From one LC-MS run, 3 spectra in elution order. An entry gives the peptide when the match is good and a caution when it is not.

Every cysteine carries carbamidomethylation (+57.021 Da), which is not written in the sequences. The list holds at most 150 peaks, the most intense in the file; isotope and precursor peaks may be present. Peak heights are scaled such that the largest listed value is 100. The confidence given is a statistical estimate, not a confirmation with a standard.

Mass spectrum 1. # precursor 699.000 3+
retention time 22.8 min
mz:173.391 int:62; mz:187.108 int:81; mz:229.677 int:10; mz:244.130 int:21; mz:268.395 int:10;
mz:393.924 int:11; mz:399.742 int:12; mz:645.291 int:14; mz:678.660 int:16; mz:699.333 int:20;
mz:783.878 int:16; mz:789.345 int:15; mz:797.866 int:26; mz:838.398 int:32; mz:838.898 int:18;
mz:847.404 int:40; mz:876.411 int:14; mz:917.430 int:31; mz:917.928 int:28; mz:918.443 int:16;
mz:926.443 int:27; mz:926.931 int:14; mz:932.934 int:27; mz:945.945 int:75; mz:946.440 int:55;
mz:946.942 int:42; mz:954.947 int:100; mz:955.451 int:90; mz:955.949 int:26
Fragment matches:
  187.108 y2
  244.130 y3
  789.345 b15-NH3²⁺
  797.866 b15²⁺
  838.398 b16-H2O²⁺
  838.898 b16-H2O²⁺ iso1
  847.404 b16²⁺
  917.430 b18-H2O²⁺
  917.928 b18-H2O²⁺ iso1
  926.443 b18²⁺
  945.945 b19-H2O²⁺
  946.440 b19-H2O²⁺ iso1
  946.942 b19-H2O²⁺ iso2
  954.947 b19²⁺
  955.451 b19²⁺ iso1
  955.949 b19²⁺ iso2
Putative peptide: YNESGPHSLGVHSQTVGTGPA (prob. 0.60)

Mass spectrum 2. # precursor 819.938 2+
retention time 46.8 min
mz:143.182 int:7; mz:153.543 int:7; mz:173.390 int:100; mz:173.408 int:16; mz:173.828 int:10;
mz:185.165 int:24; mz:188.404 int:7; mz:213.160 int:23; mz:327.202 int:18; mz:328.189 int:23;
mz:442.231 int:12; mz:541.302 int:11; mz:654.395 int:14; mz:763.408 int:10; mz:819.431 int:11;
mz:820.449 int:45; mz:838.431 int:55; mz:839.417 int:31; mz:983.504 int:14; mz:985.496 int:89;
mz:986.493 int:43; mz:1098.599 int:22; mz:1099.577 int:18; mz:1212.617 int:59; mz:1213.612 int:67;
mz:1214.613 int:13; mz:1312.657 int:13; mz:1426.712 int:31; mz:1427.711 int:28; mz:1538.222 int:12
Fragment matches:
  185.165 a2
  213.160 b2
  327.202 b3
  328.189 VN(deam)L internal
  442.231 INVN(deam) internal
  541.302 b5
  654.395 b6
  763.408 y6-H2O
  838.431 y7
  985.496 y8
  986.493 y8 iso1
  1098.599 y9
  1213.612 y10
  1214.613 y10 iso1
  1312.657 y11
  1426.712 y12
  1427.711 y12 iso1
Putative peptide: VINVN(deam)LFGTFNMLR (prob. 0.75) / VIN(deam)VNLFGTFNMLR (prob. 0.10)
The doubt is over which residue is modified.

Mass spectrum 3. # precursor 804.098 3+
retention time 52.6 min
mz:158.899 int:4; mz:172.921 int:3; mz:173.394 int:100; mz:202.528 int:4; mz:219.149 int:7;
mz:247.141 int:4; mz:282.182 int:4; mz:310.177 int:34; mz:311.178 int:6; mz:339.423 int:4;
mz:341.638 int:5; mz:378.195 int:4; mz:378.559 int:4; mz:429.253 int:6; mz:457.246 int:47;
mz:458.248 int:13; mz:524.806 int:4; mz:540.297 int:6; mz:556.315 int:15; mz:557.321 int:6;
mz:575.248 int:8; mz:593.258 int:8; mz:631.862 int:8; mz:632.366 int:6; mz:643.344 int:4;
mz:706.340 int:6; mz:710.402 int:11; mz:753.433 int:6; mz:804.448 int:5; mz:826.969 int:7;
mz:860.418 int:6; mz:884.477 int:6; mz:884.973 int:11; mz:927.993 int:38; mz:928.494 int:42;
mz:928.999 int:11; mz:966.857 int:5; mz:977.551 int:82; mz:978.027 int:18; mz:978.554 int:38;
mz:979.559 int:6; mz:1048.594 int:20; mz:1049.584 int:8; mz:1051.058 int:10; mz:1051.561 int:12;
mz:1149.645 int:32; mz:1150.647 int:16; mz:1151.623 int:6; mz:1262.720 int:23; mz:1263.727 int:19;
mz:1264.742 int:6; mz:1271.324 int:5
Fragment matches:
  282.182 a3
  310.177 b3
  311.178 b3 iso1
  429.253 a4
  457.246 b4
  458.248 b4 iso1
  524.806 y11²⁺
  540.297 y5
  556.315 b5
  557.321 b5 iso1
  631.862 y13²⁺
  632.366 y13²⁺ iso1
  643.344 b6
  710.402 y7
  753.433 y16²⁺
  826.969 y17²⁺
  884.477 y18²⁺
  884.973 y18²⁺ iso1
  927.993 y19²⁺
  928.494 y19²⁺ iso1
  928.999 y19²⁺ iso2
  977.551 y10
  978.554 y10 iso1
  979.559 y10 iso2
  1048.594 y11
  1051.058 y21²⁺
  1051.561 y21²⁺ iso1
  1149.645 y12
  1150.647 y12 iso1
  1262.720 y13
  1263.727 y13 iso1
Putative peptide: VN(-nh3)IFVSDFGSVLTAPAVAVGQAHK (prob. 0.70)

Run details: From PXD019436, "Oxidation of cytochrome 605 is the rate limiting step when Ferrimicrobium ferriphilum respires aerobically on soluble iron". The sample comes from Ferrimicrobium acidiphilum DSM 19497. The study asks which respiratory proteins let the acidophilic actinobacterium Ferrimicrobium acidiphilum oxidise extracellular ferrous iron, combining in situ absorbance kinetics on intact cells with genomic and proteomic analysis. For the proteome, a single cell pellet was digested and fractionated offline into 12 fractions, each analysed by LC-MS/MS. Digest: trypsin. MS/MS on Orbitrap Fusion, fragmentation by HCD.